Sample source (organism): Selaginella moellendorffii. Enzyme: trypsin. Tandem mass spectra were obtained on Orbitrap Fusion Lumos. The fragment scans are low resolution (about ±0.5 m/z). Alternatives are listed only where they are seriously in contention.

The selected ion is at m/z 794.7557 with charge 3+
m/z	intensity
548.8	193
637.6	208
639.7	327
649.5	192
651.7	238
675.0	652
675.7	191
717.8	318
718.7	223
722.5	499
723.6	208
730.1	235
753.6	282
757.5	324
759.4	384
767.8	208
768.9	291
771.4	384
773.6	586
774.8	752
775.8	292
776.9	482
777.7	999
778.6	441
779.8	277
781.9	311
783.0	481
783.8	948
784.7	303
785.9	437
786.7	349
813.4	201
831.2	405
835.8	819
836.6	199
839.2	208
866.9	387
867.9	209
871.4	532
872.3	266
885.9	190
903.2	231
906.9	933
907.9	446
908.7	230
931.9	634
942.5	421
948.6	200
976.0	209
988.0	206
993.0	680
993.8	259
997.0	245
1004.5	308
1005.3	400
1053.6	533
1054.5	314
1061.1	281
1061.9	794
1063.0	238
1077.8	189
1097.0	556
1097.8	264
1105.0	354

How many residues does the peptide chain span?
Length: 23 residues.

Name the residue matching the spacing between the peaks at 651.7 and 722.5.
Here the gap is 70.8, a match for alanine (A) with its residue mass of 71.0.

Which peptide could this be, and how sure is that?
FLFLGAGEAGTGIAEIIAM[+15.9949]EISR [90%]

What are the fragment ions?
649.5 = b6; 651.7 = y5; 722.5 = y6; 723.6 = y6 M+1; 774.8 = y15++ or b16++; 831.2 = b17++; 835.8 = y7 or b8; 839.2 = y16++; 866.9 = b18++; 903.2 = y18++; 931.9 = y19++; 1077.8 = y9; 1105.0 = b22++

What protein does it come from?
Malic enzyme (SELMODRAFT_183698, D8SY12), residues 335 to 357 (not unique: other genes encoding it, 1).

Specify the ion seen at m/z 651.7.
m/z 651.7 is identified as y5, representing the last 5 residues (MEISR), charge 1+.

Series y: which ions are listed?
y5, y6, y9, y16, y18 and y19.

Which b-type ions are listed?
b6, b17, b18 and b22.